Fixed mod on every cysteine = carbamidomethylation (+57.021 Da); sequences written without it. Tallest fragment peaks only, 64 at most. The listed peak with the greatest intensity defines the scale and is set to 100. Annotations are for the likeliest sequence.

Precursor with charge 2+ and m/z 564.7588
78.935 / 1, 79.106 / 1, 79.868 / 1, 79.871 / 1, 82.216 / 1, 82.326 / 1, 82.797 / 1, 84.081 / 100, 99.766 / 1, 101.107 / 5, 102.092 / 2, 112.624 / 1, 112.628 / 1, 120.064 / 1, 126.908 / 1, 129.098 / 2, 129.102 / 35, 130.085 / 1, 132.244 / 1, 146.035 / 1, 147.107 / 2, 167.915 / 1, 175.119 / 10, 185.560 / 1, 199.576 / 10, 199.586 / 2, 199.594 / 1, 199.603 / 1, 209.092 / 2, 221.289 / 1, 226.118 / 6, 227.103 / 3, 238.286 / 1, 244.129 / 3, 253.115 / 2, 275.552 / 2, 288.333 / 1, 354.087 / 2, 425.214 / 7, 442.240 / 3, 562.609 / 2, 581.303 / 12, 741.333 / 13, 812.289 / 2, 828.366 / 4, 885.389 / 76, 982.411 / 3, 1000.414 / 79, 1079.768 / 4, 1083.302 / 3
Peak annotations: 175.12 is y1; 425.21 is y3; 581.30 is y5; 741.33 is y6; 828.37 is y7; 885.39 is y8; 1000.41 is y9; 244.13 is b2; 982.41 is y9-H2O; 226.12 is b2-H2O; 227.10 is b2-NH3; 101.11 is a1; 84.08 is K-NH3 immonium
Assignment: KDGSCGVSYR [very strong, 99%]
Mass error: +0.1 ppm; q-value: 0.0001; Order not fixed by the main ion series: G6-V7, S8-Y9

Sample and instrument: Sample organism: Schistosoma mansoni. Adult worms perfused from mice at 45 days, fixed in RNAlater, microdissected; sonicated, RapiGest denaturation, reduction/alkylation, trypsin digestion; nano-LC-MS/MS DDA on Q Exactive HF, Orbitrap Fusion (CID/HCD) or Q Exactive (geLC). The sample: material: esophageal fragment; time: adult, 45 days after mouse infection. Proteins were cut into peptides with trypsin.